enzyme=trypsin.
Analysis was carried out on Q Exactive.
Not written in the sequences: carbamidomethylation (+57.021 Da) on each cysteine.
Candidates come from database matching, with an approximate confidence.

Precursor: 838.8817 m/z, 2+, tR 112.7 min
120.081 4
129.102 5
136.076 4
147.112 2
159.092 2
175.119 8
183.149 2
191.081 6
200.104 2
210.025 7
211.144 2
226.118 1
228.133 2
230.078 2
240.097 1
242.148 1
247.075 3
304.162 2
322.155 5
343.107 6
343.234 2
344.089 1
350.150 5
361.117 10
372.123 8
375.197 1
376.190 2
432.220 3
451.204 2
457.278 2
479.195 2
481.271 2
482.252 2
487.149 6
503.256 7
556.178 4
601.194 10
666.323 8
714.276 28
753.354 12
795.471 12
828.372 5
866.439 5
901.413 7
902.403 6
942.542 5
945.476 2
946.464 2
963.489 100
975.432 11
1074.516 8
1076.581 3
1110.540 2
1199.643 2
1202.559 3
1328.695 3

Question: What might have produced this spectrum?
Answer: [Gln->pyro-Glu]-QEMDNLPLSYAQER - 0.99

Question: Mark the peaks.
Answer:
y1+ 175.119
y2+ 304.162
y3+ 432.220
y4+ 503.256
y5+ 666.323
y6+ 753.354
y7+ 866.439
y8+ 963.489
y8++ 482.252
y9+ 1076.581
b3+ 372.123
b4+ 487.149
b5+ 601.194
b6+ 714.276
y8-H2O+ 945.476
y8-NH3+ 946.464
int LP-CO 183.149
int AQ 200.104
int LP 211.144
int NL 228.133
int DN 230.078
int MD 247.075
int MDN 361.117
imm Y 136.076